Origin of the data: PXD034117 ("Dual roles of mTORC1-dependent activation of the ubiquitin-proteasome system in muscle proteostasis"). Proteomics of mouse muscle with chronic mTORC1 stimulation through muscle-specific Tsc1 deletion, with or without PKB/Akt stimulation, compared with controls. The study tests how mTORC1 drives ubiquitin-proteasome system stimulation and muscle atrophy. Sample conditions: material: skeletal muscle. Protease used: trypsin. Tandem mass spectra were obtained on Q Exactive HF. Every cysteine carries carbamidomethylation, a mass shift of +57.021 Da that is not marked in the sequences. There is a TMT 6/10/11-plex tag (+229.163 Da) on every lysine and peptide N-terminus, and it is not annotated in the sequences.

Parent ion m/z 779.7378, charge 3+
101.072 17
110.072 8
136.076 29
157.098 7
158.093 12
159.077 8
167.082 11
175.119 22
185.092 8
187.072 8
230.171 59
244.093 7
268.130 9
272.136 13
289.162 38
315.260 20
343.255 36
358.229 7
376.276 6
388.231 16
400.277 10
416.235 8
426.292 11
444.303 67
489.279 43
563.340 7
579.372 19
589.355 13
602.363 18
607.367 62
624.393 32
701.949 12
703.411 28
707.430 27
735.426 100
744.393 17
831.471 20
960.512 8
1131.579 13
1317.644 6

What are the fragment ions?
y1 175.119
y3 289.162
y4 388.231
y5 489.279
y6 602.363
y7 703.411
y8 831.471
y8(2+) 416.235
y9 960.512
y11 1131.579
y13 1317.644
b1 343.255
b2 444.303
b3 607.367
b4 735.426
y1-17 158.093
y3-17 272.136
b2-18 426.292
b3-18 589.355
a1 315.260
a3 579.372
a4 707.430
internal-VG 157.098
internal-TG 159.077
internal-PS-18 167.082
internal-PS 185.092
internal-GE 187.072
internal-NE 244.093
immonium Q 101.072
immonium Y 136.076
tag ion 230.171

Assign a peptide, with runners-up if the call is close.
#1 ITYQPSTGEGNEQTITVGGR [99%]

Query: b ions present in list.
b1, b2, b3 and b4.

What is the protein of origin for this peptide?
Collagen alpha-1(XII) chain (Col12a1, Q60847), residues 1787 to 1806.